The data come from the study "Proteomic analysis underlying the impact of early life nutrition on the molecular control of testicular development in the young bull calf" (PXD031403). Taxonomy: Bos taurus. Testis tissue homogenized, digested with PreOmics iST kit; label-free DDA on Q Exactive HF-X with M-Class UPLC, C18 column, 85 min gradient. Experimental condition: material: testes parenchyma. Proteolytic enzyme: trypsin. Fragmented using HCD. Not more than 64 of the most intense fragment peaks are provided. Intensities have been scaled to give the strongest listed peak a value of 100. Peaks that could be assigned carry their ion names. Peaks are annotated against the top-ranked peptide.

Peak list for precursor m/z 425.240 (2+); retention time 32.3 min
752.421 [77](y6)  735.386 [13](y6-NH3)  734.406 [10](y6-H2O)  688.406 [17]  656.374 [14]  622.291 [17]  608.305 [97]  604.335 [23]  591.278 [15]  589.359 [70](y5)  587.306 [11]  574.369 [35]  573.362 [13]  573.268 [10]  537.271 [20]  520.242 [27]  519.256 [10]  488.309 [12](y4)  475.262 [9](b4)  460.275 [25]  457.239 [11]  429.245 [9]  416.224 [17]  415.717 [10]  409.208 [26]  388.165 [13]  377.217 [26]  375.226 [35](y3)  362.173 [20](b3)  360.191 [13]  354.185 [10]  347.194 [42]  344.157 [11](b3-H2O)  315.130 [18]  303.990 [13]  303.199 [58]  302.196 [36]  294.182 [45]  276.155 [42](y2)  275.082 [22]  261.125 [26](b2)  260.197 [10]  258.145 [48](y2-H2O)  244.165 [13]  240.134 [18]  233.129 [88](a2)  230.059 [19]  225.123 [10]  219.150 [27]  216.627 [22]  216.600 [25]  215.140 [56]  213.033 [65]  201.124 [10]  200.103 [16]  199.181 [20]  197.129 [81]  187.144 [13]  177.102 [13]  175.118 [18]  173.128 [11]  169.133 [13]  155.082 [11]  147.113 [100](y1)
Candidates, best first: {"PYTIVEK": 0.99}
Chemical formula: C40H64N8O12 | Calculated monoisotopic mass: 848.4644 Da | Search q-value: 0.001 | Source protein: NADH dehydrogenase [ubiquinone] 1 beta subcomplex subunit 6 (NDUFB6, Q02367) | Protein's organism: Bos taurus | Neutral mass: 848.465 Da | Order not shown by the fragments: none